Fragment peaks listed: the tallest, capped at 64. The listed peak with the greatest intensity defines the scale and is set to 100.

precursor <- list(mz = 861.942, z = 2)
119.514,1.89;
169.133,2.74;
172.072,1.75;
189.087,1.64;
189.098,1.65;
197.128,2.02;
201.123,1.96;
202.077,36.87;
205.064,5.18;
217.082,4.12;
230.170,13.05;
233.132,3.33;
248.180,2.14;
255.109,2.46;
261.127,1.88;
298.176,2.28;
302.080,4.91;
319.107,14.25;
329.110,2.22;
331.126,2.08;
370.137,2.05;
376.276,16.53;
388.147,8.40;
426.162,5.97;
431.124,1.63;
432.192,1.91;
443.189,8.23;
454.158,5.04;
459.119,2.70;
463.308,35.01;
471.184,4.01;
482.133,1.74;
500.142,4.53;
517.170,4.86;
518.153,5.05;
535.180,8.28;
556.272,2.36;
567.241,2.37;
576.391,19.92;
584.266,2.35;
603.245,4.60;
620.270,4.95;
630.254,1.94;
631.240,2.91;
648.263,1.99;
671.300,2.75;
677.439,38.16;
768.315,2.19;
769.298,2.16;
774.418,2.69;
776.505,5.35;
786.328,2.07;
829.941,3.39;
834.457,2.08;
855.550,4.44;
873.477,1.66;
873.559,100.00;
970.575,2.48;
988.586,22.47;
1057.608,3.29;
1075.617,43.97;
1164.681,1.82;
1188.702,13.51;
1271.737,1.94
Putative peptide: SENGM[Oxidation]ISDPVTLSK[TMT6plex] (99%)
Modifications: oxidation on M5 and a TMT 6/10/11-plex tag on K14
Monoisotopic mass: 1721.8709 Da
Cleavages seen: 12 of 13
Observed mass: 1721.869 Da
Ions assigned: int PV-CO (169.133); int NG (172.072); a(2) (189.087); int PV (197.128); int IS (201.123); int GM[Oxidation] (205.064); b(2) (217.082); whole tag (230.170); int M[Oxidation]I-CO (233.132); int M[Oxidation]I (261.127); int PVT (298.176); int NGM[Oxidation] (319.107); b(3) (331.126); b(4)-H2O (370.137); y(1) (376.276); b(4) (388.147); int NGM[Oxidation]I (432.192); y(2) (463.308); b(5)-CH4SO (471.184); b(5)-H2O (517.170); b(5)-NH3 (518.153); b(5) (535.180); y(3) (576.391); b(6)-CH4SO (584.266); a(6) (620.270); b(6)-H2O (630.254); b(6)-NH3 (631.240); b(6) (648.263); b(7)-CH4SO (671.300); y(4) (677.439); y(5) (776.505); b(8)-CH4SO (786.328); precursor-CH4SO++ (829.941); y(6)-H2O (855.550); y(6) (873.559); y(7)-H2O (970.575); y(7) (988.586); y(8)-H2O (1057.608); y(8) (1075.617); y(9) (1188.702); y(10)-CH4SO (1271.737)

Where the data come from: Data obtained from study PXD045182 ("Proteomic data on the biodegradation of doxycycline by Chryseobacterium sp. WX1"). Sample species: Chryseobacterium sp. P567. Experimental condition: strain: WX1; material: cells; time: 24 h; medium: doxycycline degradation medium. Enzymatic digestion was performed using trypsin. These are HCD spectra acquired on Orbitrap Exploris 480.